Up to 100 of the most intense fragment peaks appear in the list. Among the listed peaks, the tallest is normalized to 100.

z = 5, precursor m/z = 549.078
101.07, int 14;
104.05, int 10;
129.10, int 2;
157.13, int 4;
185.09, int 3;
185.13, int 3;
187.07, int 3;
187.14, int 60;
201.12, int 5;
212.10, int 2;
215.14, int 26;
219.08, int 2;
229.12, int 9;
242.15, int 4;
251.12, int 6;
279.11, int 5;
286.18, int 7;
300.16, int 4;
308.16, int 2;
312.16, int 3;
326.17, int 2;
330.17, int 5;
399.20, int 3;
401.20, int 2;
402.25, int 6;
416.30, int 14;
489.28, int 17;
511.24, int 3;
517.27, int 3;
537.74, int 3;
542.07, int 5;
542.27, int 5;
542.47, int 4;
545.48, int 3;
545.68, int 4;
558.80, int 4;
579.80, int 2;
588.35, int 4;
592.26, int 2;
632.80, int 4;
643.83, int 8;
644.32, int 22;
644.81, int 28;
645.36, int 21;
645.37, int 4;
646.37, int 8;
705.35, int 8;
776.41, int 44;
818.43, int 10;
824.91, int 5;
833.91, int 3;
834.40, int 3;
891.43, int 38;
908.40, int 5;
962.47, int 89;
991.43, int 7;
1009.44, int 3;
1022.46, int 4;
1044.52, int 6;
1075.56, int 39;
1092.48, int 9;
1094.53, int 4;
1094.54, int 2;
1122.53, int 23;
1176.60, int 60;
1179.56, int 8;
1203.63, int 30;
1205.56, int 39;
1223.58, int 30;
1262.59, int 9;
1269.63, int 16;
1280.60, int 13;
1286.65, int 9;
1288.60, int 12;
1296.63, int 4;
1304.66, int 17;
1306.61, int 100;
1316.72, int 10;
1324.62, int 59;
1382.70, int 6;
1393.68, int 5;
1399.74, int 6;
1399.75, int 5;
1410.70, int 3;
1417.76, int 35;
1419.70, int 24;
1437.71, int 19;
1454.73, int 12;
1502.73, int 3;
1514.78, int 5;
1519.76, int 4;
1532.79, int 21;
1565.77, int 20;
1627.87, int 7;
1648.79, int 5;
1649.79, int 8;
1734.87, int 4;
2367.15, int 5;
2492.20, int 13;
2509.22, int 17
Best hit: TLAAHDRDNQTTLQTLADMGGDLRK
Probability correct: 99%
Mods: none
Elemental formula: C112H189N37O41S
Share of listed intensity explained: 67%
Cleavages seen: 13 of 24
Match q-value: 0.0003
Source protein: Probable E3 ubiquitin-protein ligase HERC1 (HERC1, Q15751)
Residues: 3394-3418
Organism: Homo sapiens
Measured neutral mass: 2740.354 Da
Order taken from the database: T1-L2, A4-Q10, G20-D22, L23-K25
Peak identities: {"immonium Q": 101.07, "immonium M": 104.05, "y1-H2O+": 129.10, "int LA-CO": 157.13, "int LA": 185.13, "int AD": 187.07, "a2+": 187.14, "int DL-CO": 201.12, "b2+": 215.14, "int DL": 229.12, "int LQ": 242.15, "b3+": 286.18, "int LAD": 300.16, "int TLAD": 401.20, "y3+": 416.30, "precursor-H2O^5": 545.48, "precursor-NH3^5": 545.68, "y11-H2O++": 579.80, "y12-H2O++": 643.83, "y12-NH3++": 644.32, "y6+": 645.37, "y7+": 776.41, "b15-H2O++": 824.91, "b15++": 833.91, "y8+": 891.43, "y9+": 962.47, "y10+": 1075.56, "a10+": 1094.54, "b10+": 1122.53, "y11+": 1176.60, "b11-H2O+": 1205.56, "b11+": 1223.58, "y12-H2O+": 1286.65, "a12+": 1296.63, "y12+": 1304.66, "b12-H2O+": 1306.61, "b12+": 1324.62, "y13-H2O+": 1399.74, "b13-H2O+": 1419.70, "b13+": 1437.71, "b14+": 1565.77, "b15-H2O+": 1648.79, "b15-NH3+": 1649.79, "y21-H2O+": 2367.15, "y23-H2O+": 2509.22}

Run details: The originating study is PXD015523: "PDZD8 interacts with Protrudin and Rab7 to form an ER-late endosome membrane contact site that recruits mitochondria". Sample origin: Homo sapiens. Sample conditions: strain: HCT116; material: cells; treatment: DSP crosslinking; extract: immunoprecipitation, on-bead tryptic digest. Digest: trypsin. Acquisition was done on Q Exactive Plus. The software merged each recognised isotope cluster into one peak at charge 1.